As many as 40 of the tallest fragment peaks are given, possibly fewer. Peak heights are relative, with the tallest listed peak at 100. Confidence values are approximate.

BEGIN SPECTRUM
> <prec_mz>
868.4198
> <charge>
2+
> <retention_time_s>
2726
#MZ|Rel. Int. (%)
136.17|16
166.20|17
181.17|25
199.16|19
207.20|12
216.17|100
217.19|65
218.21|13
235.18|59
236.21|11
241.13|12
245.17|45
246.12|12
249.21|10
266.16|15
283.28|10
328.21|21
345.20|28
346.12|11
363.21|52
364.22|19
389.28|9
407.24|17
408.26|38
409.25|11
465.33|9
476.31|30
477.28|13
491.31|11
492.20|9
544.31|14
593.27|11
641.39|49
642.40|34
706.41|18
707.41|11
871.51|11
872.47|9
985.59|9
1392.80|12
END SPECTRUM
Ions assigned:
166.20  y1 +F
407.24  y3 +QI
544.31  y4 +H
641.39  y5 +P
871.51  y7 +TE
216.17  b2 +SQ
345.20  b3 +E
389.28  y3-H2O
199.16  b2-NH3
328.21  b3-NH3
136.17  imm. Y
Potential peptides:
1. SQEPFYITEPHQIF (99%)
Molecular formula: C82H114N18O24 | Calculated mass: 1734.8253 Da | Precursor error: -0.2 ppm | Share of listed intensity explained: 34% | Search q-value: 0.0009 | From protein: Hexamerin 110 (Hex110, A0A7M6UMR7) | Protein positions: 606-619 | Taxon: Apis mellifera | Measured neutral mass: 1734.825 Da | Cleavage: one end was not made by the enzyme

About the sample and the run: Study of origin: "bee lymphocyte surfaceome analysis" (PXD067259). Source species: Apis mellifera. Experimental condition: material: hemocytes; extract: cell-surface tryptic shaving peptides. Digestion enzyme: trypsin. The spectra come from Orbitrap Exploris 240, and fragmentation was by HCD. Expect fragment mass errors of up to 0.5 m/z.